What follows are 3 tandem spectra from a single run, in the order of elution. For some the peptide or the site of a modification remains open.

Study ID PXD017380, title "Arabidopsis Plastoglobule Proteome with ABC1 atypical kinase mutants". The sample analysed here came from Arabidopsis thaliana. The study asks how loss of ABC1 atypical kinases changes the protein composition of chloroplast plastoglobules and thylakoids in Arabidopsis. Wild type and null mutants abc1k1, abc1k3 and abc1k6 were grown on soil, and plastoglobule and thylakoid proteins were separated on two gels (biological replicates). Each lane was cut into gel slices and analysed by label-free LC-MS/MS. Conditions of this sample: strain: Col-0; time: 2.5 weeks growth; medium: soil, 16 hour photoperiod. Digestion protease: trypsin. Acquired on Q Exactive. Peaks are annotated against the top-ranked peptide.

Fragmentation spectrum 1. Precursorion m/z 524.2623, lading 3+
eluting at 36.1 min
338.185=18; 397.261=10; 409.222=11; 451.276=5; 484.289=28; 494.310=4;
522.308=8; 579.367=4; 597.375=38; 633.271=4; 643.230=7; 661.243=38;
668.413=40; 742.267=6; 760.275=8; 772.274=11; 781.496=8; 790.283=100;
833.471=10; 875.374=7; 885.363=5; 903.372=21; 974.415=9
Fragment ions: b(7) (790.283), y(6) (668.413), b(6) (661.243), y(5) (597.375), y(4) (484.289), b(8) (903.372), internal-LSH (338.185), b(7)-18 (772.274), internal-ALSH (409.222), y(3) (397.261), b(9) (974.415), y(7) (781.496), b(6)-18 (643.230), a(8) (875.374), b(8)-18 (885.363), y(5)-18 (579.367)
Top hit: LSDSAYEIALSHIK plus an aluminium ion in place of three protons (+23.958 Da), site not determined
Probability correct: 0.40

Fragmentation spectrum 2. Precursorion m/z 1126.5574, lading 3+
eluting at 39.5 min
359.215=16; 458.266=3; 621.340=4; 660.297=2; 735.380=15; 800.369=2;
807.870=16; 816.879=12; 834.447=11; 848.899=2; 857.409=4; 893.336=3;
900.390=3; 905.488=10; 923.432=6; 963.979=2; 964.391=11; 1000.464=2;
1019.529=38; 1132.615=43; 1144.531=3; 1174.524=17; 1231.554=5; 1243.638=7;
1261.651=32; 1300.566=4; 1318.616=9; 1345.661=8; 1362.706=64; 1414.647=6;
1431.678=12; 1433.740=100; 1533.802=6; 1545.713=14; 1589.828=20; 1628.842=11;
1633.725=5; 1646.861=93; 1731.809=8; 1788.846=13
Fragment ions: y(13) (1433.740), y(16) (1646.861), y(12) (1362.706), y(10) (1132.615), y(9) (1019.529), y(11) (1261.651), y(15) (1589.828), b(10) (1174.524), b(15)-18^2 (807.870), y(6) (735.380), b(14) (1545.713), b(17) (1788.846), b(13) (1431.678), b(15)^2 (816.879), b(8) (964.391), y(7) (834.447), y(16)-18 (1628.842), y(8) (905.488), b(16) (1731.809), y(12)-17 (1345.661), y(11)-18 (1243.638), b(18)^2 (923.432), b(11) (1231.554), y(5) (621.340), b(16)-18^2 (857.409), b(12)-18 (1300.566), y(4) (458.266), b(7) (893.336), b(8)-64 (900.390)
Top hit: SAEYM[Oxidation]TH[Carbamidomethyl]APLGSLNSVGGVATEINAVNYVSPR
Probability correct: 0.60
Alternatives: SAE[Carbamidomethyl]YM[Oxidation]THAPLGSLNSVGGVATEINAVNYVSPR 0.10

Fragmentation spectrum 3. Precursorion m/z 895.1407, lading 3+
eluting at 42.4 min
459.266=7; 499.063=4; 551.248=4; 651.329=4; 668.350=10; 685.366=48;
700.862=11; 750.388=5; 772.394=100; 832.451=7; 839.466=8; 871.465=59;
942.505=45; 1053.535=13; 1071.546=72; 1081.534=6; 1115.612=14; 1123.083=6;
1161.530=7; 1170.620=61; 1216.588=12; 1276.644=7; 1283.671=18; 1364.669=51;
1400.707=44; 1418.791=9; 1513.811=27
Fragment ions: y(7) (772.394), y(10) (1071.546), y(11) (1170.620), y(8) (871.465), y(6) (685.366), y(9) (942.505), b(13) (1400.707), b(14) (1513.811), y(10)-18 (1053.535), b(11) (1216.588), b(13)^2 (700.862), b(7) (832.451), y(4) (459.266)
Top hit: VNKVDLYEN[Ammonia-loss]GTIAIVEAVSPELGNR
Probability correct: 0.25
Alternatives: VN[Ammonia-loss]KVDLYENGTIAIVEAVSPELGNR 0.10